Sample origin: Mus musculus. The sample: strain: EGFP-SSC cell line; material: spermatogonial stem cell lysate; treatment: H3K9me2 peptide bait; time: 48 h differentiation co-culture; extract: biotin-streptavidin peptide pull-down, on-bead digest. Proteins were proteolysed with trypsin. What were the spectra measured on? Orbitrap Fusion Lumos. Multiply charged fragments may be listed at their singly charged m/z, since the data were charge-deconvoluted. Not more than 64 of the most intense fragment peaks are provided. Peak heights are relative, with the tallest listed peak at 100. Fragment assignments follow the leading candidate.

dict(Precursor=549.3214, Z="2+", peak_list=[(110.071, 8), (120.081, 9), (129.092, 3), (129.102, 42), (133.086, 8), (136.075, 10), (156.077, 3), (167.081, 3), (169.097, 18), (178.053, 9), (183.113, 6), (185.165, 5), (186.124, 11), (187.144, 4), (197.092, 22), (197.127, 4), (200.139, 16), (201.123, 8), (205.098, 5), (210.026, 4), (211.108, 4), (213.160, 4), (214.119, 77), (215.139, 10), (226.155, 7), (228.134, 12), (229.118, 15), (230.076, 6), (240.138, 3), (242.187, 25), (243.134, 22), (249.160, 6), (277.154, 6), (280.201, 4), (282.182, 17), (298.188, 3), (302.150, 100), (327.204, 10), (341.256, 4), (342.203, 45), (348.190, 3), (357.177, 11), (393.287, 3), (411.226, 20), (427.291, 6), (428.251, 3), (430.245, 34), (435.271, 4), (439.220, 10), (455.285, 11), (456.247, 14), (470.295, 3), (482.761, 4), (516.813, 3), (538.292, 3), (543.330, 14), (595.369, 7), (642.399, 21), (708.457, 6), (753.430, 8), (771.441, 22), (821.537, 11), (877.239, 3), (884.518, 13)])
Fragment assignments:
y1 205.10
y2 302.15
y3 430.25
y4 543.33
y5 642.40
y6 771.44
y7 884.52
b2 214.12
b3 327.20
b4 456.25
y6-H2O 753.43
b2-NH3 197.09
b4-NH3 439.22
b5-NH3 538.29
a2 186.12
a4 428.25
internal VI-CO 185.17
internal NL-CO 200.14
internal EV-CO 201.12
internal EV-H2O 211.11
internal VI 213.16
internal LE-CO 215.14
internal KP 226.16
internal NL 228.13
internal EV 229.12
internal IK 242.19
internal LE 243.13
internal VIK 341.26
internal LEV 342.20
internal NLE 357.18
internal LEVI 455.29
internal EVIK 470.30
Candidate: VNLEVIKPW [near certain, 99%]
Share of listed intensity explained: 70%; Measured neutral mass: 1096.628 Da